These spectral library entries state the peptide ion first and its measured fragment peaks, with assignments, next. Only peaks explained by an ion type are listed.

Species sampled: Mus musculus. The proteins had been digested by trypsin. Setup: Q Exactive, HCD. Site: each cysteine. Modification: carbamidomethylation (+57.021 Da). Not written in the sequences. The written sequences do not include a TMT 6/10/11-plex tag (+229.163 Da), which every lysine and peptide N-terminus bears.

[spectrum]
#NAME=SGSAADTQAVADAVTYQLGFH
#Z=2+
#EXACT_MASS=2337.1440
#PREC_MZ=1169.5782
| mz | Height | Ion |
| ----- | ----- | ----- |
| 101.071 | 5.1 | immonium Q |
| 110.072 | 66.2 | immonium H |
| 120.081 | 14.5 | immonium F |
| 136.076 | 14.6 | immonium Y |
| 143.118 | 4.1 | AV-CO internal |
| 156.077 | 100.0 | y1 |
| 171.113 | 3.8 | AV internal |
| 187.072 | 3.1 | AD internal |
| 230.114 | 3.4 | TQ internal |
| 230.170 | 19.5 | cleaved tag |
| 237.124 | 7.4 | TY-CO internal |
| 242.150 | 3.9 | QL internal |
| 258.109 | 2.8 | AAD internal |
| 265.118 | 3.4 | TY internal |
| 285.135 | 9.7 | y2-H2O |
| 289.208 | 2.8 | a1 |
| 292.129 | 6.0 | YQ internal |
| 299.172 | 3.6 | QAV internal |
| 303.145 | 12.9 | y2 |
| 317.202 | 7.0 | b1 |
| 357.177 | 3.3 | AVAD internal |
| 360.167 | 16.7 | y3 |
| 374.224 | 5.3 | b2 |
| 393.177 | 2.6 | TYQ internal |
| 433.261 | 6.2 | a3 |
| 461.256 | 12.9 | b3 |
| 473.251 | 12.0 | y4 |
| 504.298 | 6.4 | a4 |
| 514.284 | 2.4 | b4-H2O |
| 532.293 | 18.7 | b4 |
| 575.336 | 3.2 | a5 |
| 584.282 | 6.9 | y5-NH3 |
| 603.330 | 16.3 | b5 |
| 718.357 | 41.9 | b6 |
| 764.374 | 2.4 | y6 |
| 819.406 | 8.2 | b7 |
| 865.422 | 2.7 | y7 |
| 919.467 | 2.4 | a8 |
| 929.452 | 3.0 | b8-H2O |
| 947.463 | 16.2 | b8 |
| 1018.501 | 19.0 | b9 |
| 1117.570 | 9.5 | b10 |
| 1188.605 | 3.1 | b11 |
| 1303.632 | 7.0 | b12 |
| 1374.670 | 4.2 | b13 |
Certainty: 0.99